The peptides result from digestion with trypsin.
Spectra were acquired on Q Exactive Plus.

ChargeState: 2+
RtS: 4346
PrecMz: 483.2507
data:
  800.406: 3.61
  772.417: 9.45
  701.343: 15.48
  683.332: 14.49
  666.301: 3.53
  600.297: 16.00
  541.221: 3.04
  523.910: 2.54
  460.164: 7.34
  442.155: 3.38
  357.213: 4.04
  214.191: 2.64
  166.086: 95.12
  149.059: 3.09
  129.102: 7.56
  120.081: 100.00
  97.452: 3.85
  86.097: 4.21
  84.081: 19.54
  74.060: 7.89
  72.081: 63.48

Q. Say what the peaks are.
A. 166.086 y1, 357.213 b3, 600.297 b5, 701.343 b6, 800.406 b7, 683.332 b6-H2O, 214.191 a2, 772.417 a7, 460.164 internal DQDT, 72.081 Imm-V, 74.060 Imm-T, 84.081 Imm-K-NH3, 86.097 Imm-L/I, 120.081 Imm-F

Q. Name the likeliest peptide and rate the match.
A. KLDQDTVF
Estimated probability: 0.98

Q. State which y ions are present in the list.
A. y1.

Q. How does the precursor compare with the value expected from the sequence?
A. Calc. m/z 483.2506, error +0.3 ppm.

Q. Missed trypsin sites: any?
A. 1 altogether: after K1.

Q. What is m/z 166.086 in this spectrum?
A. The peak at m/z 166.086 belongs to y1, i.e. the last residue (F), charge 1+.